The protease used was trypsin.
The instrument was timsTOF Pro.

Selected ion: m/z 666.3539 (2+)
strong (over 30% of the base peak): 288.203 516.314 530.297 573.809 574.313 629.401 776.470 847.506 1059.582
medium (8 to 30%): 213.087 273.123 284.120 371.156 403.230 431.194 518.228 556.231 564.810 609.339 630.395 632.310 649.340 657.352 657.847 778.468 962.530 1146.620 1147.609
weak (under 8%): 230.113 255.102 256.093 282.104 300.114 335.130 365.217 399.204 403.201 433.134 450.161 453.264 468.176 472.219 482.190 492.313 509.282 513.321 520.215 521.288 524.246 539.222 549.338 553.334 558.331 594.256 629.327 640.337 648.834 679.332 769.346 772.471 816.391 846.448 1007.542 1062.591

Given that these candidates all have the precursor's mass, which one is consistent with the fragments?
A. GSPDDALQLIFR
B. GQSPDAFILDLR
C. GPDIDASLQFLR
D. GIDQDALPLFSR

B.

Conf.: 99%
Assignments: y9^2+ 530.297, y5 629.401, y9 1059.582, y6 776.470, y2 288.203, y10^2+ 13C 574.313, y4 516.314, y7 847.506, y10^2+ 573.809, y3 403.230, b3 273.123, y8 962.530, y10-H2O^2+ 564.810, internal-PDAF 431.194, p-NH3^2+ 657.847, internal-SPDA 371.156, p-H2O^2+ 657.352, y10 1146.620, b6 556.231, internal-PD 213.087, y9-H2O^2+ 521.288, b5-NH3 468.176, y11-NH3^2+ 629.327, b8 816.391, b3-NH3 256.093